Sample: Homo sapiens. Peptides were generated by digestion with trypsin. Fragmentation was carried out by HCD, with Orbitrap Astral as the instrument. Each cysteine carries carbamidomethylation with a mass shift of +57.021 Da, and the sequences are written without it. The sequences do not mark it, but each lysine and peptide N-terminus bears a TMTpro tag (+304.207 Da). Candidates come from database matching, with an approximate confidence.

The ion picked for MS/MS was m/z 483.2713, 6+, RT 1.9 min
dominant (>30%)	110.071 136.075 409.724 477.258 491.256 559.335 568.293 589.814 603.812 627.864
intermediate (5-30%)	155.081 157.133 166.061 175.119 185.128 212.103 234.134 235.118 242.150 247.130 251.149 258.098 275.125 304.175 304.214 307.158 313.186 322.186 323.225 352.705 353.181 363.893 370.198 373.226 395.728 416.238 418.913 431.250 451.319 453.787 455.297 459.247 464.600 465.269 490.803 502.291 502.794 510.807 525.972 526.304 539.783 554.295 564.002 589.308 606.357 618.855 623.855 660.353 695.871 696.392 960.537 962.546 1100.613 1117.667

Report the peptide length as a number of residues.
Residue count: 20.

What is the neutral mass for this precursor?
Subtract 1.00728 from the m/z and multiply the result by 6: 2893.584 Da.

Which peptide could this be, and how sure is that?
RDQNYPGAIAIHHPNVAEKR
Match confidence: confident

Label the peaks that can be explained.
y7^2 = 559.335; imm(H) = 110.071; b7^2 = 568.293; b4^2 = 409.724; imm(Y) = 136.075; b5^2 = 491.256; y8^2 = 627.864; b8^2 = 603.812; AIH internal = 322.186; HH internal = 275.125; y11^3 13C = 526.304; y11^3 = 525.972; y7 = 1117.667; AI-CO internal = 157.133; y2^2 = 304.214; y9^3 = 464.600; b10^2 = 695.871; b6^2 = 539.783; IH internal = 251.149; HP internal = 235.118; y9^2 = 696.392; y8-H2O^2 = 618.855; y6^2 = 510.807; b9^2 = 660.353; y8^3 = 418.913; GAI internal = 242.150; y5^2 = 453.787; AI internal = 185.128; y1 = 175.119; y14^3 = 606.357; y7^3 = 373.226; AIHH internal = 459.247; b3^2 = 352.705; PG internal = 155.081; HH-CO internal = 247.130; y10^3 = 502.291; GAIA internal = 313.186; PN internal = 212.103